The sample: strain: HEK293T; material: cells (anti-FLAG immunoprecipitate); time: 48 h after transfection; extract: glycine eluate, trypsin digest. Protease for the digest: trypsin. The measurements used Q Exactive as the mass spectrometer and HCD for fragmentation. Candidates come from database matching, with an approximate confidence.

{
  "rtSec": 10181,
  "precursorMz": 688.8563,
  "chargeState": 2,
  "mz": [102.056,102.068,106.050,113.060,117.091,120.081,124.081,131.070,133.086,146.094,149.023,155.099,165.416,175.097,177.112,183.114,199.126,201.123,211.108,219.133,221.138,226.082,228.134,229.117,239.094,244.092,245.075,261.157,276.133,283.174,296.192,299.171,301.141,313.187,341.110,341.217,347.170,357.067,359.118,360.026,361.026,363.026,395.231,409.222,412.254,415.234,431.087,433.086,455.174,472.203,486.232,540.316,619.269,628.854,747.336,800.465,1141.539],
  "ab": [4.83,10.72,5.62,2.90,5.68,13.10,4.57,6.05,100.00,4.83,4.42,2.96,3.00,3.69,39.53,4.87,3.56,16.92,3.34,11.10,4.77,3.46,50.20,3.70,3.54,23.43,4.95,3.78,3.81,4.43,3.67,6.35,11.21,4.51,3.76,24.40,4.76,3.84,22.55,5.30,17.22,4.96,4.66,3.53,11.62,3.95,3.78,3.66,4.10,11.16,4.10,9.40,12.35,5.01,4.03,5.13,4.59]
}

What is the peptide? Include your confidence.
LNLAQFLNEDLS
Certainty: 99%

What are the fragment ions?
imm E 102.056, y1 106.050, imm F 120.081, y2-H2O 201.123, b2-NH3 211.108, y2 219.133, b2 228.134, int. NLA 299.171, int. LAQ 313.187, int. NED-H2O 341.110, b3 341.217, int. AQF 347.170, int. NED 359.118, b4-NH3 395.231, b4 412.254, int. LNED 472.203, b5 540.316, b7 800.465, b10-NH3 1141.539